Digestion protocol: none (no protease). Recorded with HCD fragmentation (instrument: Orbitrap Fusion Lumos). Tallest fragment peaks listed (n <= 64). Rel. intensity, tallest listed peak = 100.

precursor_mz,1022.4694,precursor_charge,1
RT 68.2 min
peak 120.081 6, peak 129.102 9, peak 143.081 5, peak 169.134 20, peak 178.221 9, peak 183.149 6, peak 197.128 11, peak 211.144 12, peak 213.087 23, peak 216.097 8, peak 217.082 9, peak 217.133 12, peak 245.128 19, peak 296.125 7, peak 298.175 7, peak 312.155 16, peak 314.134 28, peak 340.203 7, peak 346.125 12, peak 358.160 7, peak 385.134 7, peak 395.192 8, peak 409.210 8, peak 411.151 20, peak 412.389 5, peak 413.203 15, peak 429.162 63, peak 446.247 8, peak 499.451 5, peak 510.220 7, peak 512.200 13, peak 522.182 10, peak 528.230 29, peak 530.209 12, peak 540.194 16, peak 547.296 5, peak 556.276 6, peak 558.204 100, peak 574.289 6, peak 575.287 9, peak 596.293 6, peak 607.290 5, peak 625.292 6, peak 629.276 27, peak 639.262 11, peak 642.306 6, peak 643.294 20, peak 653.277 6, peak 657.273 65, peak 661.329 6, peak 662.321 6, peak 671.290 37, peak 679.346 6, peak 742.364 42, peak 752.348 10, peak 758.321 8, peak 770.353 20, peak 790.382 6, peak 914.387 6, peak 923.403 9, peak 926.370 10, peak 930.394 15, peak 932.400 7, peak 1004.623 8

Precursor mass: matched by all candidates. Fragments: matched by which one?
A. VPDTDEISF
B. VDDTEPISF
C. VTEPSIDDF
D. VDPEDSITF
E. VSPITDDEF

VPDTDEISF, candidate A. Tally of matched b and y ions: 7 for A, 3 for B, 2 for C, 2 for D and 1 for E.

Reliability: confident
Annotated peaks: int(PDTDE) 558.204, b6 657.273, int(PDTD) 429.162, a7 742.364, int(PDTDEI) 671.290, b5 528.230, int(PDT) 314.134, a6 629.276, a2 169.134, b7 770.353, b3 312.155, b4 413.203, int(TDE) 346.125, b6-H2O 639.262, b2 197.128, b7-H2O 752.348, y8 923.403, b4-H2O 395.192, b5-H2O 510.220, int(PDT-H2O) 296.125, int(DEI) 358.160, Imm-F 120.081